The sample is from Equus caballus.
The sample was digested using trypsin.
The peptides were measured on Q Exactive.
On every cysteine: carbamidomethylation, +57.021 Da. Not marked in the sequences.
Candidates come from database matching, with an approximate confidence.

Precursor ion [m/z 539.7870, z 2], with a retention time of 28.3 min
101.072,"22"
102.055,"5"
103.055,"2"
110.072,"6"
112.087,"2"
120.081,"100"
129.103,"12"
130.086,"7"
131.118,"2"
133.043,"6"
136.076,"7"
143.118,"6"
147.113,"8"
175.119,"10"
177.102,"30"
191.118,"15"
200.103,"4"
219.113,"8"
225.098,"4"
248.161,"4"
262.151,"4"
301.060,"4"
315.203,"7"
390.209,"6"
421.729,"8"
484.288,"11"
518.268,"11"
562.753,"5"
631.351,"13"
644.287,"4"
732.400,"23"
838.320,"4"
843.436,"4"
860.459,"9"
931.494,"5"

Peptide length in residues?
9 residues.

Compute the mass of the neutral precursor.
By the relation M = (m/z − 1.00728) × 2, M is 1077.559 Da.

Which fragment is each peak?
mz,ion
175.12,y1
262.15,y2
390.21,y3
518.27,y4
631.35,y5
732.40,y6
860.46,y7
931.49,y8
219.11,b2
843.44,y7-NH3
421.73,y7-H2O^2+
191.12,a2
200.10,int AQ
101.07,Q immonium
112.09,R-NH3 immonium
120.08,F immonium

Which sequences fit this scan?
FAQTLQQSR [secure]

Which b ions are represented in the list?
b2.

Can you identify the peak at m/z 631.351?
Ion y5 is the peak at m/z 631.351: the last 5 residues (LQQSR), charge 1+.